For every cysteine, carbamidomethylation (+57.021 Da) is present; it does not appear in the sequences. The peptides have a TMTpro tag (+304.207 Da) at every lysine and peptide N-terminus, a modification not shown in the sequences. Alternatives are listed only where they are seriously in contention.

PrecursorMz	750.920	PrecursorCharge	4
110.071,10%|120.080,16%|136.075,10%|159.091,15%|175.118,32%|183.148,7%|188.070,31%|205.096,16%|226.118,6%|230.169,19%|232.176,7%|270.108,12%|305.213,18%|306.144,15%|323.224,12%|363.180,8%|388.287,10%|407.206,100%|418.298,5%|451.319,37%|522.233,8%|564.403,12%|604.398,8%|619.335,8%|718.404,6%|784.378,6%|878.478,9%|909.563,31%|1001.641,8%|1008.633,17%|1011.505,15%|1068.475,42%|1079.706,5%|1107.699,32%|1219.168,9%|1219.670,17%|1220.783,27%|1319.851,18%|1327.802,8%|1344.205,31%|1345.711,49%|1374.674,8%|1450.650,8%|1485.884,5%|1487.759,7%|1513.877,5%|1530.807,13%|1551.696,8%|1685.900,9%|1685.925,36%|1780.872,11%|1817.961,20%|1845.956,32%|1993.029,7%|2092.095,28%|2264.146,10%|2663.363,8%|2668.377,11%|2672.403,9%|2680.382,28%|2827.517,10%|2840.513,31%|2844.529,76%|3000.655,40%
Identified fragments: 407.206 (y3), 1068.475 (y10), 3000.655 (precursor), 1107.699 (b5), 175.118 (y1), 909.563 (b3), 2092.095 (y19), 1220.783 (b6), 1319.851 (b7), 305.213 (whole tag), 1008.633 (b4), 120.080 (imm F), 159.091 (imm W), 306.144 (int. GFT), 1780.872 (y16), 2264.146 (y21), 1551.696 (y14-NH3), 522.233 (y4), 1450.650 (y13-NH3), 1993.029 (y18), 1079.706 (a5)
Peptide: KGDVVIVLTGWRPGSGFTN(deam)TMR
Estimated confidence: 0.90
Close rivals: none found
Elemental formula: C122[13C]14H220N32[15N]4O37S | Share of listed intensity explained: 42% | Cleavages seen: 10 of 21 | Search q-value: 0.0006 | Organism: Mus musculus | Measured neutral mass: 2999.651 Da

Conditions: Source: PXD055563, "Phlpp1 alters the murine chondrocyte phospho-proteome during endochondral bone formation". The sample was sourced from Mus musculus. Conditions of this sample: material: chondrocytes; extract: total protein (unenriched); fraction: 11. The sample was digested using trypsin. The mass spectrometer used for acquisition was Orbitrap Fusion Lumos.